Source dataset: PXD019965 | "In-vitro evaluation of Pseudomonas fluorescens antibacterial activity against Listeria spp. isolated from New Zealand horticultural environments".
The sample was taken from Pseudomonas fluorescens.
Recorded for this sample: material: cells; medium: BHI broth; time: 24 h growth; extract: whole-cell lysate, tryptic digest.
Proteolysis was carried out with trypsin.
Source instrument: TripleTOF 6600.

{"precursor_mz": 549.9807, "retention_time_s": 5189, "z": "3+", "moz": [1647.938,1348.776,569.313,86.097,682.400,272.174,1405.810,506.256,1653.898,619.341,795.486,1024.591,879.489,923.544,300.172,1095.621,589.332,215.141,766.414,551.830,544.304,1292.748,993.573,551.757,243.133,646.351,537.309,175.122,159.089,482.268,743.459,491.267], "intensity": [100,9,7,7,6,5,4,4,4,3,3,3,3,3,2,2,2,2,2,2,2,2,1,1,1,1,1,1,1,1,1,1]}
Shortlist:
* WIGPVATQLISGHLR (0.25)
* WLGPVATQLLSGHLR (0.25)
* WIGPVATQLLSGHLR (0.25)
* WLGPVATQLISGHLR (0.25)
Labelled peaks (first sequence): immonium L/I (86.10) | immonium W (159.09) | a2 (272.17) | b2 (300.17) | prec-NH3+++ (544.30) | y5 (569.31) | y6 (682.40) | y7 (795.49) | y8 (923.54) | y9 (1024.59) | y10 (1095.62) | y13 (1348.78) | prec (1647.94)